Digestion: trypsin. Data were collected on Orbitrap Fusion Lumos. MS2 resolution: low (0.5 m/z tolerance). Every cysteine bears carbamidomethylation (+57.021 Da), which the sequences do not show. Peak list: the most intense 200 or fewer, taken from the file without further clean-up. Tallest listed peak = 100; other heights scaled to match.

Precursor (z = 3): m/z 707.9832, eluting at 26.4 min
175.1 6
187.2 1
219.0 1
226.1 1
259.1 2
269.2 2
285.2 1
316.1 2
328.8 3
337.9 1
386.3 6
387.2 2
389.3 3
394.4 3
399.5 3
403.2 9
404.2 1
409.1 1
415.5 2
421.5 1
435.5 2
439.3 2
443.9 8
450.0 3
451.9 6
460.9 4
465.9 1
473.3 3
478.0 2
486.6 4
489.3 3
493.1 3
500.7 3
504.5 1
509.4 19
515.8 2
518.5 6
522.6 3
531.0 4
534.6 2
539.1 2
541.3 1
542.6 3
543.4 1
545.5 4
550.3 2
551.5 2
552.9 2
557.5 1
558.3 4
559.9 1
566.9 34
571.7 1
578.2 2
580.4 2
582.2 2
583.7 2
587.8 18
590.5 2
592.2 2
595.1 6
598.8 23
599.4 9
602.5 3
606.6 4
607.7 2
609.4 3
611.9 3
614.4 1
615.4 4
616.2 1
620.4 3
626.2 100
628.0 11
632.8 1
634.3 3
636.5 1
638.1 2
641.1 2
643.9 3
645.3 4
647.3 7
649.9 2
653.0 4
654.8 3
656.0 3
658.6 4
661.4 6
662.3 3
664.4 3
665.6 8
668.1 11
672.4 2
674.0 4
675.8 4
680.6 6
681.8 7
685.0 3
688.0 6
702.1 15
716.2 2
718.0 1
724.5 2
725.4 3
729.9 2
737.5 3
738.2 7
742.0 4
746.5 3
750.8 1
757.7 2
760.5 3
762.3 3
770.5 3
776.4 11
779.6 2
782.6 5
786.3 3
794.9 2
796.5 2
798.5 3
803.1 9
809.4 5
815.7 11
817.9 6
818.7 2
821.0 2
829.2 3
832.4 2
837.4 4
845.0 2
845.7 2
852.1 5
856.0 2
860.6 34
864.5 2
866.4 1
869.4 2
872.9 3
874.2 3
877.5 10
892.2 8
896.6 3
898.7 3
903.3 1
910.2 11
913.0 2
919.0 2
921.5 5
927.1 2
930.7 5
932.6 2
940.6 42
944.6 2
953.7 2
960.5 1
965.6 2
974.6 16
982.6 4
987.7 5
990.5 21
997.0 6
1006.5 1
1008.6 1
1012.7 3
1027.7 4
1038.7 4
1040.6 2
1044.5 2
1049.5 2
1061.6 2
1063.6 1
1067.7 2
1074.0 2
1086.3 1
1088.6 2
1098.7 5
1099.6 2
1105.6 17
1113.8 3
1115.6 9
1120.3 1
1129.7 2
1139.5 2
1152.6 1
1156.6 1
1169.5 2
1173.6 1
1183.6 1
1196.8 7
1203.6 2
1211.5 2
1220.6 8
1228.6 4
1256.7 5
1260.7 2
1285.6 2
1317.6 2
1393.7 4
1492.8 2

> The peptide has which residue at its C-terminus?
Arginine (R)

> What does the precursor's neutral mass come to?
Take the m/z, subtract 1.00728, multiply what remains by 3, and you get 2120.928 Da.

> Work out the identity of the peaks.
[(175.1, "y1"), (403.2, "y3"), (647.3, "y5"), (776.4, "y6"), (877.5, "y7"), (990.5, "y8"), (1105.6, "y9"), (1220.6, "y10"), (668.1, "y11²⁺"), (587.8, "y14³⁺"), (626.2, "y15³⁺"), (509.4, "b8²⁺"), (566.9, "b9²⁺"), (860.6, "b14²⁺"), (910.2, "b15²⁺"), (974.6, "b16²⁺"), (803.1, "y13²⁺ or b13²⁺"), (702.1, "p-H2O³⁺"), (404.2, "y3 isotope")]

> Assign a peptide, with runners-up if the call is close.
{"MDDRIRDDDLTEEDVER": 0.99}

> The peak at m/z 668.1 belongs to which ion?
Ion: y11²⁺. m/z: 668.1. Corresponds to the last 11 residues (DDDLTEEDVER), charge 2+.

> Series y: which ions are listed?
y1, y3, y5, y6, y7, y8, y9, y10, y11, y14 and y15.